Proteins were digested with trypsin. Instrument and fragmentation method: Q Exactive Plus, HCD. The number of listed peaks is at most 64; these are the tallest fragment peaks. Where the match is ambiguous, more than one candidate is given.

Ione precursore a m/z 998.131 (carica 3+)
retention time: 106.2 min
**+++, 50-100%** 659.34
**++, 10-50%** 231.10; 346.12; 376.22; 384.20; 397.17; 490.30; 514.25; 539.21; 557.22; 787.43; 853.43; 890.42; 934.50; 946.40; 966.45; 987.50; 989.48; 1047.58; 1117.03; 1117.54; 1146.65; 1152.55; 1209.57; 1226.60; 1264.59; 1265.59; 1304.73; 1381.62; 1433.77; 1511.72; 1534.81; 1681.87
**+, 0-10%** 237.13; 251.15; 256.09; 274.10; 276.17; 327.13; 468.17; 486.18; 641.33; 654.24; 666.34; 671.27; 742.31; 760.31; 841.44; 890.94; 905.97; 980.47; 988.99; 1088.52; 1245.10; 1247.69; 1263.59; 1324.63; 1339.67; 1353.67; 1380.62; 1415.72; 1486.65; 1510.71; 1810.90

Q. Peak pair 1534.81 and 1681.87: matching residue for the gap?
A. The peaks are 147.06 apart, matching phenylalanine (F) with residue mass 147.07.

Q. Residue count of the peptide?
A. The peptide has 28 residues.

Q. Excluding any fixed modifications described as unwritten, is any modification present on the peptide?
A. Negative.

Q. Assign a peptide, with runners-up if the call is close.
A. TEDGTANAGSDYEFTEGTVIFKPGETQK, 99%

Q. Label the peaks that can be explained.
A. 376.22 -> y3+; 659.34 -> y6+; 787.43 -> y7+; 934.50 -> y8+; 1047.58 -> y9+; 1146.65 -> y10+; 1247.69 -> y11+; 1304.73 -> y12+; 1433.77 -> y13+; 1534.81 -> y14+; 1681.87 -> y15+; 841.44 -> y15++; 1810.90 -> y16+; 905.97 -> y16++; 987.50 -> y17++; 1088.52 -> y19++; 1117.03 -> y20++; 1152.55 -> y21++; 1209.57 -> y22++; 1245.10 -> y23++; 1381.62 -> y26++; 231.10 -> b2+; 346.12 -> b3+; 760.31 -> b8+; 641.33 -> y6-H2O+; 486.18 -> b5-H2O+; 557.22 -> b6-H2O+; 671.27 -> b7-H2O+; 742.31 -> b8-H2O+; 256.09 -> internal-DGT-H2O; 274.10 -> internal-DGT; 276.17 -> internal-FK; 1117.54 -> y20++ M+1

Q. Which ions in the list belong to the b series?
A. b2, b3 and b8.

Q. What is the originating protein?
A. Sodium/calcium exchanger 1 (Q9ET74), residues 443 to 470 (shared; other genes: 1).

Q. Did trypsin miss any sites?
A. There are none.

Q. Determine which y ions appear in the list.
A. y3, y6, y7, y8, y9, y10, y11, y12, y13, y14, y15, y16, y17, y19, y20, y21, y22, y23 and y26.